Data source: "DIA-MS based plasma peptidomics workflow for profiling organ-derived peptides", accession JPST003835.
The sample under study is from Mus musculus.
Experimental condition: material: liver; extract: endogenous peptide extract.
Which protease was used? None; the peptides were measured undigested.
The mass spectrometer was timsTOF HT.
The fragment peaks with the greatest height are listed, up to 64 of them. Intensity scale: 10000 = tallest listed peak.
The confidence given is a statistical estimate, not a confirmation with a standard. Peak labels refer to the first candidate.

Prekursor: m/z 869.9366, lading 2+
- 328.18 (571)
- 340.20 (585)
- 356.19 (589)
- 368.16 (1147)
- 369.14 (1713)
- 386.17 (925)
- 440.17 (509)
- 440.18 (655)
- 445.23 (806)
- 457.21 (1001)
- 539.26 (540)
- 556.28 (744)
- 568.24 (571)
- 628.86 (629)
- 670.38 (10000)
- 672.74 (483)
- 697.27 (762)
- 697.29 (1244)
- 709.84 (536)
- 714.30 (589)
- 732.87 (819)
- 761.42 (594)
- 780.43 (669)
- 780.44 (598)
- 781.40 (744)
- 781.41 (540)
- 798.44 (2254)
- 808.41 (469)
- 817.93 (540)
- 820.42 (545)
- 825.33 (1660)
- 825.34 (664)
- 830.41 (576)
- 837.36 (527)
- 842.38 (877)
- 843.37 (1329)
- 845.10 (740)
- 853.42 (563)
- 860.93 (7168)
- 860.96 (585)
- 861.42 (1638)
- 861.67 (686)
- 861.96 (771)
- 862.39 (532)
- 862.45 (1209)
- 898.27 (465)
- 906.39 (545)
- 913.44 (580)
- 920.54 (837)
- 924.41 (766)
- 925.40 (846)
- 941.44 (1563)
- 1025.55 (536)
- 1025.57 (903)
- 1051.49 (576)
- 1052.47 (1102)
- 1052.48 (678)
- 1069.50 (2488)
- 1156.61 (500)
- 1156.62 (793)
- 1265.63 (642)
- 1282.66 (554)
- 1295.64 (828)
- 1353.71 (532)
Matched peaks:
  445.23 y4
  670.38 y6 +PK
  798.44 y7 +Q
  1025.57 y9 +QV
  1282.66 y11 +QE
  1353.71 y12 +A
  386.17 b3 +QEQ
  457.21 b4 +A
  714.30 b6 +QE
  842.38 b7 +Q
  941.44 b8 +V
  1069.50 b9 +Q
  780.43 y7-H2O
  781.41 y7-NH3
  1265.63 y11-NH3
  732.87 y13-NH3^2+
  368.16 b3-H2O
  369.14 b3-NH3
  440.17 b4-NH3
  568.24 b5-NH3
  697.27 b6-NH3
  825.34 b7-NH3
  924.41 b8-NH3
  1051.49 b9-H2O
  1052.47 b9-NH3
  808.41 b14-H2O^2+
  913.44 a8
  860.93 p-H2O^2+
  861.42 p-NH3^2+
  356.19 internal QVQ
  925.40 b8-NH3 13C
  1052.48 b9-H2O 13C
Top hit: QEQAQEQVQPKPLES
Confidence in the match: secure, 99%
PTMs: none | Elemental formula: C73H119N21O28 | Precursor error: +3.0 ppm | Share of listed intensity explained: 66% | Bond coverage: 7 of 14 | Species: Mus musculus | Precursor neutral mass: 1737.859 Da | Order not fixed by the main ion series: Q1-Q3, Q5-E6, P10-K11, P12-S15